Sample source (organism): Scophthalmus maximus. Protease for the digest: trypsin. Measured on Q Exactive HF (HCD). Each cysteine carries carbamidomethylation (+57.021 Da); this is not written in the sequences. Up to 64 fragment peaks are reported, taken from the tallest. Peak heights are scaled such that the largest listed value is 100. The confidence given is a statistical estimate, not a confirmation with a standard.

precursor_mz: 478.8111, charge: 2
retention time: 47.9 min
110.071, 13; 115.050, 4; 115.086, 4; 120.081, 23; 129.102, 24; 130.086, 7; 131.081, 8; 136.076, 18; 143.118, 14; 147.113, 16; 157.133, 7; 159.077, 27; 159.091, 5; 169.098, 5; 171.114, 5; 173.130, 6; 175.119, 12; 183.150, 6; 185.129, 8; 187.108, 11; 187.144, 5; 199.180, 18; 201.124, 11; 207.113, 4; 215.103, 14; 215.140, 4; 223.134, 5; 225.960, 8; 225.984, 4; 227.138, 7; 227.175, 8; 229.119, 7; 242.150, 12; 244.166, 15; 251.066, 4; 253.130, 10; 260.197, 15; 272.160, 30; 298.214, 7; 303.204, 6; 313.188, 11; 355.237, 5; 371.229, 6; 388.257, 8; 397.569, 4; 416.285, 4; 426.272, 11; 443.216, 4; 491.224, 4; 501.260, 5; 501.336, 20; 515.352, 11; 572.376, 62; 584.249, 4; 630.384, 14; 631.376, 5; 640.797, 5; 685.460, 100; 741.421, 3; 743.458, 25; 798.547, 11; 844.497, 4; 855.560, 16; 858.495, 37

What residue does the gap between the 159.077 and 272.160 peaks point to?
The interval measures 113.083 and matches leucine or isoleucine (L/I), residue mass 113.084.

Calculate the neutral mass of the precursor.
Multiplying (m/z − 1.00728) by 2 gives a neutral mass of 955.608 Da.

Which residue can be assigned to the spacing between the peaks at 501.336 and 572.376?
The gap is 71.040, which matches alanine (A), residue mass 71.037.

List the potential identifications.
TGILALQIK (prob. 99%)

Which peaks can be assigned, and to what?
y1 147.113 | y2 260.197 | y3 388.257 | y4 501.336 | y5 572.376 | y6 685.460 | y7 798.547 | y8 855.560 | b2 159.077 | b3 272.160 | y1-H2O 129.102 | y1-NH3 130.086 | y3-NH3 371.229 | a2 131.081 | a3 244.166 | internal GI-CO 143.118 | internal LA-CO 157.133 | internal GI 171.114 | internal LA 185.129 | internal IL-CO 199.180 | internal IL 227.175 | internal LQ 242.150 | internal ILA 298.214 | internal ALQ 313.188 | internal LALQ 426.272
Further peaks fit a co-eluting peptide: VDLDVLGVK/2 at m/z 479.28, with b2 215.103 | y3 303.204 | y4 416.285 | b4 443.216 | y5 515.352 | y6 630.384 | y8 858.495